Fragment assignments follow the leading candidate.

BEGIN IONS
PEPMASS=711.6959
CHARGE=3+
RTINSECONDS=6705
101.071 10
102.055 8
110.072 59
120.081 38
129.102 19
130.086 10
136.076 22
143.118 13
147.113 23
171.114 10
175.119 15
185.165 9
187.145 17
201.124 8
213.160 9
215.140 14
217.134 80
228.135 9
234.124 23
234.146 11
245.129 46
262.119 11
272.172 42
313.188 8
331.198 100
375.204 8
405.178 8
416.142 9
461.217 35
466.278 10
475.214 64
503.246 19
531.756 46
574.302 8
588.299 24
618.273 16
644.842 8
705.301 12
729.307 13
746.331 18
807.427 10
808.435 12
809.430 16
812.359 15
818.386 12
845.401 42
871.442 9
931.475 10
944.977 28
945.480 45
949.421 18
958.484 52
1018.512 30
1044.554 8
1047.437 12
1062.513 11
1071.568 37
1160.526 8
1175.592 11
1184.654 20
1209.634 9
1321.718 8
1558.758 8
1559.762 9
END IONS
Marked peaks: 147.11 y1+ +K, 234.15 y2+ +S, 331.20 y3+ +P, 503.25 y5+ +GD, 618.27 y6+ +D, 746.33 y7+ +Q, 845.40 y8+ +V, 958.48 y9+ +I, 1071.57 y10+ +I, 1184.65 y11+ +L, 1321.72 y12+ +H, 871.44 y15++ +EQY, 944.98 y16++ +F, 1018.51 y17++ +F, 245.13 b2+ +PF, 812.36 b6+, 949.42 b7+ +H, 475.21 b7++, 1062.51 b8+ +L, 531.76 b8++, 1175.59 b9+ +I, 588.30 b9++, 644.84 b10++ +I, 129.10 y1-H2O+, 130.09 y1-NH3+, 313.19 y3-H2O+, 729.31 y7-NH3+, 217.13 a2+, 185.17 internal-IV-CO, 213.16 internal-IV, 228.14 internal-VQ, 405.18 internal-FEQ, 416.14 internal-QDGD, 101.07 immonium Q, 102.06 immonium E, 110.07 immonium H, 120.08 immonium F, 136.08 immonium Y, 945.48 y16++ 13C
ID: PFFEQYHLIIVQDGDPSK
Match confidence: 99%
Other contenders: none
PTMs: none; Calculated mass: 2132.0579 Da; Share of listed intensity explained: 75%; Bonds covered: 14 of 17; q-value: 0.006; Precursor neutral mass: 2132.066 Da; Residues the ladder does not order: E4-Y6, G14-D15

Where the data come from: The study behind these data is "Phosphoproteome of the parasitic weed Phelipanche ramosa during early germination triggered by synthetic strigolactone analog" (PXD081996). Conditions of this sample: organism: Phelipanche ramosa; material: seeds. Proteins were proteolysed with trypsin. Note that the data were acquired on Orbitrap Exploris 240 with HCD fragmentation.